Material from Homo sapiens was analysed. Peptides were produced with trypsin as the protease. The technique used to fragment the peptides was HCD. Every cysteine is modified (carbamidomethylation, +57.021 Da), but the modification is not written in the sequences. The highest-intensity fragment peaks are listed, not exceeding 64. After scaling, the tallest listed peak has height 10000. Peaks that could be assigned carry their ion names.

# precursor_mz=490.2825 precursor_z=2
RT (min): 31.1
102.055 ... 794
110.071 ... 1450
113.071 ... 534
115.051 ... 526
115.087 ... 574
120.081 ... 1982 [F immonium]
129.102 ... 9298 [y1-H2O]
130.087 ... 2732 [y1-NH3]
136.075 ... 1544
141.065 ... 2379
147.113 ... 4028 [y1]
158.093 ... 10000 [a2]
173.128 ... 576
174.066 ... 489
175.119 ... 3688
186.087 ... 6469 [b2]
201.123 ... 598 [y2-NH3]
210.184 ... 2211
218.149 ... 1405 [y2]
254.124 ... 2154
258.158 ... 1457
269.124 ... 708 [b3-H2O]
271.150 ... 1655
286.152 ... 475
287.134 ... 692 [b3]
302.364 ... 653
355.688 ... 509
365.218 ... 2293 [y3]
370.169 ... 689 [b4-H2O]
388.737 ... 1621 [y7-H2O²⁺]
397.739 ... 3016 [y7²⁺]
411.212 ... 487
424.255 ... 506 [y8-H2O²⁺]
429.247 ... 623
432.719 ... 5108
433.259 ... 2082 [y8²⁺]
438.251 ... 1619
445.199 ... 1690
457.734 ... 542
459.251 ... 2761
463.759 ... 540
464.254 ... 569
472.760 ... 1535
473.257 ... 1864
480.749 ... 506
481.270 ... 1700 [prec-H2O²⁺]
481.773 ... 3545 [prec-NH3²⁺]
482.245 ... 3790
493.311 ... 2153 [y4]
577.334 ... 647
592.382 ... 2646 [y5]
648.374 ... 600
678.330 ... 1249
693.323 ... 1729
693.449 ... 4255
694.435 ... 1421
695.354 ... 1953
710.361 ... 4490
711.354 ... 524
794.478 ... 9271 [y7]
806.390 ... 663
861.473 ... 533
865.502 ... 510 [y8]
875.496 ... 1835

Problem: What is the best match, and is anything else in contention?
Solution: NATTVKFAK (0.99)